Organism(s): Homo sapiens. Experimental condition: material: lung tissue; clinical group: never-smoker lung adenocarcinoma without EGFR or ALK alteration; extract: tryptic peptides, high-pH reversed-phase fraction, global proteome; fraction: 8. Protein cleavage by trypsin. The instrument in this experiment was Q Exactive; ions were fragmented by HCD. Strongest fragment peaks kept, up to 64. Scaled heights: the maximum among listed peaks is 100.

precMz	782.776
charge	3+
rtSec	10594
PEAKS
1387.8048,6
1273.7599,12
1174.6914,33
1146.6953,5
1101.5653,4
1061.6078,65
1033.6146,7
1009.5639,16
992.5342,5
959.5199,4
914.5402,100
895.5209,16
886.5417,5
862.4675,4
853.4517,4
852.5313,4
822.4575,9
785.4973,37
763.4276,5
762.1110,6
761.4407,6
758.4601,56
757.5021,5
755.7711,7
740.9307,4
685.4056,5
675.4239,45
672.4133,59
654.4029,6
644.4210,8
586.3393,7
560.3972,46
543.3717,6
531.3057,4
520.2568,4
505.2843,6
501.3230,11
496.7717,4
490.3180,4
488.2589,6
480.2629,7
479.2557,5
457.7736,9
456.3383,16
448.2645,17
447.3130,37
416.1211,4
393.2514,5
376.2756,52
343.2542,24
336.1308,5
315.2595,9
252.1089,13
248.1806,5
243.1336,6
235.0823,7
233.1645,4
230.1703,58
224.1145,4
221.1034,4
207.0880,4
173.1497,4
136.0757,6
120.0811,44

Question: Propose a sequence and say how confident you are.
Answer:
1. [TMT6plex]-LLSEIEFLVNHM[Oxidation]DLAK[TMT6plex], probability 0.99

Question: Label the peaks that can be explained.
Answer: b6 914.5402 | b7 1061.6078 | b4 672.4133 | cleaved tag 230.1703 | y5-CH4SO 758.4601 | y1 376.2756 | y3 560.3972 | y4 675.4239 | immonium F 120.0811 | y2 447.3130 | b5 785.4973 | b8 1174.6914 | b1 343.2542 | y6-CH4SO^2 448.2645 | b2 456.3383 | y6-CH4SO 895.5209 | y7-CH4SO 1009.5639 | int. NH 252.1089 | b9 1273.7599 | a1 315.2595 | y5 822.4575 | a4 644.4210 | y6^2 480.2629 | a7 1033.6146 | b10 1387.8048 | int. EI 243.1336 | b3 543.3717 | b4-H2O 654.4029 | p-CH4SO^3 761.4407 | a5 757.5021 | a6 886.5417 | a8 1146.6953 | int. NH-CO 224.1145 | y6 959.5199

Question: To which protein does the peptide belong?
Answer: Exocyst complex component 1 (EXOC1, Q9NV70), residues 269 to 284.

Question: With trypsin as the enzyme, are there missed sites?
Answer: No.